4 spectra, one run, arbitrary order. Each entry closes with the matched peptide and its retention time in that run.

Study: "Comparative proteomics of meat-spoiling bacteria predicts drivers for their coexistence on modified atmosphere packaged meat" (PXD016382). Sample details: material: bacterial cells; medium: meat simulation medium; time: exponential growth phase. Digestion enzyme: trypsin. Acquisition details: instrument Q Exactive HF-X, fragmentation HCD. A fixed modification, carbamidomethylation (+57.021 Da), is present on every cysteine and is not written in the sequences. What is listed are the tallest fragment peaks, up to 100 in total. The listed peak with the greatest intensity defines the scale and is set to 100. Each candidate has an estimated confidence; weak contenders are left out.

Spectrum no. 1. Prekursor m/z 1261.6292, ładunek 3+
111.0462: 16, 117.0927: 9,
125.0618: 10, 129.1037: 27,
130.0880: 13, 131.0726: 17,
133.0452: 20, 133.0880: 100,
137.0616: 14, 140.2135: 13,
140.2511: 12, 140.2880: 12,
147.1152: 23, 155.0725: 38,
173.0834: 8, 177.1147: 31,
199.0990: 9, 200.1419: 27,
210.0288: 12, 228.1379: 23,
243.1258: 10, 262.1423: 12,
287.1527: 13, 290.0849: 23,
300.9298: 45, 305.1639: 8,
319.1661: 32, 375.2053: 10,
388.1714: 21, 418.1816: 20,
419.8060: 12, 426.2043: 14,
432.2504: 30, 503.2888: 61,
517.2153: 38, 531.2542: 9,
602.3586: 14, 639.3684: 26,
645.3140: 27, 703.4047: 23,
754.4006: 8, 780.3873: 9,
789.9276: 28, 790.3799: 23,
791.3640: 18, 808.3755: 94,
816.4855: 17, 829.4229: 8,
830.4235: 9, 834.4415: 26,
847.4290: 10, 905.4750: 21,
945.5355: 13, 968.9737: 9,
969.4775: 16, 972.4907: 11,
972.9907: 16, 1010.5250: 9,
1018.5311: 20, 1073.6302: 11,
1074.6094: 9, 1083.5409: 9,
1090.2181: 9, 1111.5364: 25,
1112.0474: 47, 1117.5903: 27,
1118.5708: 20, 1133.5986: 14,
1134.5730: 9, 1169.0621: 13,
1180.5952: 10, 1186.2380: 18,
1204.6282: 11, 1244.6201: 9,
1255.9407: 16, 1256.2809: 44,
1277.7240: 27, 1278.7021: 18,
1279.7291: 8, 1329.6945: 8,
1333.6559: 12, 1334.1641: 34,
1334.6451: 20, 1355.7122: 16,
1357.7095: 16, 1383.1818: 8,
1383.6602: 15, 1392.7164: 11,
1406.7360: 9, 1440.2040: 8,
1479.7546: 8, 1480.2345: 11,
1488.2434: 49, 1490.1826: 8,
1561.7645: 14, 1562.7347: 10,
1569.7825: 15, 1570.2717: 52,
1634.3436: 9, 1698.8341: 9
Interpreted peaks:
y1-18 129.1037
y1-17 130.0880
immonium C(cam) 133.0452
y1 147.1152
a2 200.1419
b2 228.1379
y2 262.1423
y3 319.1661
b3 388.1714
internal CEK 418.1816
y4 432.2504
y5 503.2888
b4 517.2153
y6 602.3586
y12(2+) 639.3684
b5 645.3140
y7 703.4047
y14(2+) 789.9276
b6-18 790.3799
b6-17 791.3640
b6 808.3755
y8 816.4855
y15(2+) 847.4290
y9 945.5355
y17(2+) 968.9737
y17(2+) iso1 969.4775
b8 1018.5311
y10 1073.6302
y20(2+) 1111.5364
y20(2+) iso1 1112.0474
b9 1117.5903
y21(2+) 1169.0621
b10 1204.6282
precursor-17(3+) 1255.9407
precursor-17(3+) iso1 1256.2809
y12 1277.7240
y24(2+) 1333.6559
y24(2+) iso1 1334.1641
y25(2+) 1383.1818
y27-17(2+) 1479.7546
y27(2+) 1488.2434
b13 1561.7645
y28(2+) 1569.7825
y28(2+) iso1 1570.2717
Matches:
  NLCEKYPIVSIEDGLDENDWDGFKELTVALGDK [confident]
Retention time: 64.2 min

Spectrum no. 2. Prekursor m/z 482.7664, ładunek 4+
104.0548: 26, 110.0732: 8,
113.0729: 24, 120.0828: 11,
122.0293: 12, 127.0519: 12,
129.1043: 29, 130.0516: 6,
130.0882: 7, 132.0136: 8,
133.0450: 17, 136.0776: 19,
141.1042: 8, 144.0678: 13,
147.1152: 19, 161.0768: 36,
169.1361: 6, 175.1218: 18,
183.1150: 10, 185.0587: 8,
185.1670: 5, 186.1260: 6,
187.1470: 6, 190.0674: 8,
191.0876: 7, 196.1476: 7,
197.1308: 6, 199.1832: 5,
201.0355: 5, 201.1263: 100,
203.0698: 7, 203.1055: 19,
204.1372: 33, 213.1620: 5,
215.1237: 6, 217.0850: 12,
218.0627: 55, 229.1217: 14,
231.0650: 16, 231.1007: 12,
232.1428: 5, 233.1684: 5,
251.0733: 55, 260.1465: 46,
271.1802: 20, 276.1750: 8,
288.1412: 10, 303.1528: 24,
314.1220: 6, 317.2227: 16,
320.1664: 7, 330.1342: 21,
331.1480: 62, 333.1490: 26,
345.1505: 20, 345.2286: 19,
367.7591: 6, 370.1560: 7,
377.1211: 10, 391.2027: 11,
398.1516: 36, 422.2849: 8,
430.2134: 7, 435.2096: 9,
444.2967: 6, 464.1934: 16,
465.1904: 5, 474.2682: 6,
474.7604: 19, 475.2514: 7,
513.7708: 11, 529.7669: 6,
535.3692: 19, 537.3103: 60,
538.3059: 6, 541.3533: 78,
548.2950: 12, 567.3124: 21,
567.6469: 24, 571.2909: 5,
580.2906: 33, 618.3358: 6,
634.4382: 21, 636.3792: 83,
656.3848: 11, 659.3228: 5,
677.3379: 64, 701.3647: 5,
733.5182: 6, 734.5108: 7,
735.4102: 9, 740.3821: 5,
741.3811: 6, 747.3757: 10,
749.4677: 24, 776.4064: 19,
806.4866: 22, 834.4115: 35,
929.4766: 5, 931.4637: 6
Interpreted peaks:
y1 175.1218
a2 201.1263
b2 229.1217
y2 232.1428
y5(2+) 271.1802
y3 345.2286
y4 444.2967
y5 541.3533
y15(3+) 567.3124
y15(3+) iso1 567.6469
b10-18(2+) 571.2909
b10(2+) 580.2906
y6 656.3848
y13(2+) 735.4102
Matches:
  DLTETAREDKLDPVIGR [confident]
Probable second peptide in the scan: CGIVGYIGK, 2+, precursor 483.76. Ions: y1 147.1152, y2 204.1372, b2 218.0627, y3 317.2227, b3 331.1480, y5 537.3103, y6 636.3792, y7 749.4677, y8 806.4866
Retention time: 43.3 min

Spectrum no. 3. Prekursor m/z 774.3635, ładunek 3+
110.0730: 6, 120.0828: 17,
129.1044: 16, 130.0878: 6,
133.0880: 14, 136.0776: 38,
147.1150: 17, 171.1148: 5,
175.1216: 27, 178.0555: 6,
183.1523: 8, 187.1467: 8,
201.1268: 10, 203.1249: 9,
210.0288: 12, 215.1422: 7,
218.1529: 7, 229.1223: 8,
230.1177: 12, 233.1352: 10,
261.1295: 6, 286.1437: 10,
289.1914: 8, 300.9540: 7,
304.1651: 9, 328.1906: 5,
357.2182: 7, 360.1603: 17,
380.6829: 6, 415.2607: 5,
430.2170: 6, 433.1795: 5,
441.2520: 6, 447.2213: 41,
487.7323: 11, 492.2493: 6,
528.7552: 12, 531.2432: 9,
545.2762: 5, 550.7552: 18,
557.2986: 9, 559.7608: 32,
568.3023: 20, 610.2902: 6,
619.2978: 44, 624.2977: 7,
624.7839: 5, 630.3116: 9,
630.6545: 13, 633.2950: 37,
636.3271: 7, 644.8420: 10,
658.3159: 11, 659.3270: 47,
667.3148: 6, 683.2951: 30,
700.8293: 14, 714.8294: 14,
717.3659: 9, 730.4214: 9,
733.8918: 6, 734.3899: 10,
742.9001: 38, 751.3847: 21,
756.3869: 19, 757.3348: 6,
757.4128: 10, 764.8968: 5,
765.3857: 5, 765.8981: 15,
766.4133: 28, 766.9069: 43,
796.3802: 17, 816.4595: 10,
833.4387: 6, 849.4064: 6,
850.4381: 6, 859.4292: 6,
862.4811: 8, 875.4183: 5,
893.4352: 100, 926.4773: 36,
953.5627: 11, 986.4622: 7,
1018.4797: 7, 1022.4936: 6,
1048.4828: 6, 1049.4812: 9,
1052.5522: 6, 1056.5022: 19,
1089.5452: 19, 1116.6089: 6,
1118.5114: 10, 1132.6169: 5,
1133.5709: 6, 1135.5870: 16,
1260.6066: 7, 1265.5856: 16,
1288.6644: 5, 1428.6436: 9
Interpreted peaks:
immonium H 110.0730
immonium F 120.0828
y1-18 129.1044
y1-17 130.0878
immonium Y 136.0776
y1 147.1150
b2 201.1268
y2-17 261.1295
b7(2+) 380.6829
b8(2+) 430.2170
y8(2+) 447.2213
b9(2+) 487.7323
y9(2+) 528.7552
b11-18(2+) 550.7552
b11(2+) 559.7608
b12-17(2+) 624.7839
b12(2+) 633.2950
y6 683.2951
b13(2+) 714.8294
y7 796.3802
b8 859.4292
y8-18 875.4183
y8 893.4352
y9 1056.5022
b11 1118.5114
b12 1265.5856
b13 1428.6436
Matches:
  LSNHNHGVDSGFYPLGSCTMK [confident]
Retention time: 42.4 min

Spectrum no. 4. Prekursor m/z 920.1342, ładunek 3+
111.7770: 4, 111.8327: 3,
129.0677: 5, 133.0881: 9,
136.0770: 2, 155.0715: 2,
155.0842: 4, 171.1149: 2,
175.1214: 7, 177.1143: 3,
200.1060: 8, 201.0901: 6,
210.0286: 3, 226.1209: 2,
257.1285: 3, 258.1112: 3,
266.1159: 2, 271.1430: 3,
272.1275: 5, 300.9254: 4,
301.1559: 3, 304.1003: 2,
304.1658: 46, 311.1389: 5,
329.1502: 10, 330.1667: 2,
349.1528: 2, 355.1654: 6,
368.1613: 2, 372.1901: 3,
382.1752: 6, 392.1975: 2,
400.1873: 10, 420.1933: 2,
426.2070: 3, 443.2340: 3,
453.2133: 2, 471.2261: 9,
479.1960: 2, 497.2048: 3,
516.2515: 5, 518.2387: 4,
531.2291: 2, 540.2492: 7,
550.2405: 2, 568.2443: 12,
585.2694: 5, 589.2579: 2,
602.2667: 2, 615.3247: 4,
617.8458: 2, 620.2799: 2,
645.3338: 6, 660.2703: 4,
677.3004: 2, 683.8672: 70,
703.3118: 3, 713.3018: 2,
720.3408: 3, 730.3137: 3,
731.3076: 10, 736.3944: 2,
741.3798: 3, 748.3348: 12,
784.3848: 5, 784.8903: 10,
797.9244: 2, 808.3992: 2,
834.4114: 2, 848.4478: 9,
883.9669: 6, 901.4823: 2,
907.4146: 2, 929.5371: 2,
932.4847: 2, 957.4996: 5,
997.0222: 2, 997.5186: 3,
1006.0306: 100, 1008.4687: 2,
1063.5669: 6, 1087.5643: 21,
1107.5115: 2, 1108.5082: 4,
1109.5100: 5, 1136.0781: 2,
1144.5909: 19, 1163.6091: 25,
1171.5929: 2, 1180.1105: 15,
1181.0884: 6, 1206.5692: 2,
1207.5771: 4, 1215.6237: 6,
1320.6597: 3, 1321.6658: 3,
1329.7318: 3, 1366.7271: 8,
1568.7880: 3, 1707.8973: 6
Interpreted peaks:
b2 129.0677
immonium Y 136.0770
y1 175.1214
b3 200.1060
internal AE 201.0901
internal AAN 257.1285
internal GAE 258.1112
internal NVG 271.1430
internal AEA 272.1275
a4 301.1559
y2 304.1658
b4-18 311.1389
b4 329.1502
internal ANY 349.1528
a5 372.1901
b5-18 382.1752
b5 400.1873
internal AANY 420.1933
internal DPNV 426.2070
a6 443.2340
b6-18 453.2133
b6 471.2261
y4 516.2515
b7-17 568.2443
b7 585.2694
y5 615.3247
internal PFATID 645.3338
y12(2+) 683.8672
a8 720.3408
b8-17 731.3076
y13(2+) 741.3798
b8 748.3348
y14(2+) 797.9244
y15(2+) 848.4478
y16(2+) 883.9669
y17(2+) 957.4996
y18-18(2+) 997.0222
y18-17(2+) 997.5186
y18(2+) 1006.0306
y19(2+) 1087.5643
y20-17(2+) 1136.0781
y20(2+) 1144.5909
y21-17(2+) 1171.5929
y21(2+) 1180.1105
y22(2+) 1215.6237
y12 1366.7271
Matches:
  AGAEAANYPFATIDPNVGRVEVPDER [confident]
Retention time: 52.5 min